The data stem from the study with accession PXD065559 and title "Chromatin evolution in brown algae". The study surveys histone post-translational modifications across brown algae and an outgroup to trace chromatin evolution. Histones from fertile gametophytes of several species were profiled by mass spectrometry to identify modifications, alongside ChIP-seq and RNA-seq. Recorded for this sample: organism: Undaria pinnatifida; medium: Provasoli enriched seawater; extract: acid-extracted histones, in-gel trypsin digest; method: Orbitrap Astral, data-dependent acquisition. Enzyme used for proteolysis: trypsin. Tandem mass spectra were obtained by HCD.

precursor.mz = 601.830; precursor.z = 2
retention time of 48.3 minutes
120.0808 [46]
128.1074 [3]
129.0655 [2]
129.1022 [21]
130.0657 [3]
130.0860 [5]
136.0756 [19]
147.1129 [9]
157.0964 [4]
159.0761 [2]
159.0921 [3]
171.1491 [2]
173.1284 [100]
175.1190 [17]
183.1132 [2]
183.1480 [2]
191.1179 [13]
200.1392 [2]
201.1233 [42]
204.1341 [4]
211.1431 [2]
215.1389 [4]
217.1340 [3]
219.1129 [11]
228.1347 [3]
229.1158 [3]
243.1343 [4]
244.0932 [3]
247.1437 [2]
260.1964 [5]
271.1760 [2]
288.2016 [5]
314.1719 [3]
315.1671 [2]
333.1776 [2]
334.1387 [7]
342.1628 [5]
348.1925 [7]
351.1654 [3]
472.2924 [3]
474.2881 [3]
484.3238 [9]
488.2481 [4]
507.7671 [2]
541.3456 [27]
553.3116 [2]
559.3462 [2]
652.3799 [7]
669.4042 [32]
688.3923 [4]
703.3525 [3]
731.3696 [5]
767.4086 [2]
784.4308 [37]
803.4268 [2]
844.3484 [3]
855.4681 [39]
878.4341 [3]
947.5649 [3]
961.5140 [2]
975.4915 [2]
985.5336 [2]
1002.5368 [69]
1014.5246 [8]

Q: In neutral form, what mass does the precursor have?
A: 1201.645 Da, found by subtracting 1.00728 from the m/z and multiplying the difference by 2.

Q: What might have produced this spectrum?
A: TVFADQGPVLR - 0.99

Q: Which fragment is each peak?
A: 120.0808 imm. F; 173.1284 a2; 175.1190 y1; 183.1132 b2-18; 191.1179 int FA-28; 201.1233 b2; 219.1129 int FA; 244.0932 int DQ; 247.1437 int VF; 271.1760 y5^2; 288.2016 y2; 334.1387 int FAD; 348.1925 b3; 484.3238 y4; 541.3456 y5; 652.3799 y6-17; 669.4042 y6; 767.4086 y7-17; 784.4308 y7; 855.4681 y8; 1002.5368 y9

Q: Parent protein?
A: Large ribosomal subunit protein uL22c (rpl22, A0A0R6MAU4, Undaria pinnatifida), residues 77 to 87 (not unique: other genes encoding it, 1).

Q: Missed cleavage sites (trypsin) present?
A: The peptide contains none.

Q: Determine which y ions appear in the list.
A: y1, y2, y4, y5, y6, y7, y8 and y9.